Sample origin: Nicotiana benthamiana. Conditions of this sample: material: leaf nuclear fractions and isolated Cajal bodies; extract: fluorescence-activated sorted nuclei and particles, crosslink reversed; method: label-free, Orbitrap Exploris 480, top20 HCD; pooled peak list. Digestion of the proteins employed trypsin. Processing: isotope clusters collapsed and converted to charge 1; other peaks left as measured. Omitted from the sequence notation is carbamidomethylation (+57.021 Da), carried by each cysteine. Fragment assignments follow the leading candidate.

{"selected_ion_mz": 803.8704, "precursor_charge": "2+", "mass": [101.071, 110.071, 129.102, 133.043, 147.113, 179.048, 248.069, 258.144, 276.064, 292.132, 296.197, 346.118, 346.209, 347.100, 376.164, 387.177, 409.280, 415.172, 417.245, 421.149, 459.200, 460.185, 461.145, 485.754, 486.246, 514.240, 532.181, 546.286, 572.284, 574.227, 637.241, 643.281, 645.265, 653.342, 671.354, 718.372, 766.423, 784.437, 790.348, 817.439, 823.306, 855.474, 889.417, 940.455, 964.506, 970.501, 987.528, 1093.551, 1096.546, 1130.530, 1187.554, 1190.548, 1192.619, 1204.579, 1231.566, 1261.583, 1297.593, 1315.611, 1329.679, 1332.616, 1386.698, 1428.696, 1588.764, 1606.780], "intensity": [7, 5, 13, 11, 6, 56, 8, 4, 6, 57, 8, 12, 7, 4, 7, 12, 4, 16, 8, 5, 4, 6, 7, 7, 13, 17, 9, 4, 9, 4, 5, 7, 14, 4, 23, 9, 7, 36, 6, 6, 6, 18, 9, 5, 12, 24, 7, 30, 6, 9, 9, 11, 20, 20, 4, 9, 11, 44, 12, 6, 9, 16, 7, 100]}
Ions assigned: 292.132 [y2]; 179.048 [y1]; 1315.611 [b12]; 784.437 [b7]; 970.501 [b9]; 671.354 [b6]; 855.474 [b8]; 1428.696 [b13]; 346.118 [internal CGQ]; 1297.593 [b12-H2O]; 133.043 [a1]; 1130.530 [b10]; 572.284 [b5]; 1187.554 [b11]; 248.069 [b2]; 296.197 [internal PVV]; 376.164 [b3]; 101.071 [Imm-Q]; 485.754 [b9^2+]; 461.145 [internal DCGQ]; 766.423 [b7-H2O]; 823.306 [y7]; 460.185 [y4-NH3]; 276.064 [internal DC]; 637.241 [y5]; 347.100 [internal ADC]; 409.280 [internal PVVI]; 653.342 [b6-H2O]; 459.200 [y4-H2O]
Plausible peptides:
* CSKPVVIADCGQLC	99%
Mass error: -3.2 ppm
Matched intensity: 49%
Backbone bonds with an ion: 11 of 13
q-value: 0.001
Order not shown by the fragments: C1-S2, P4-V5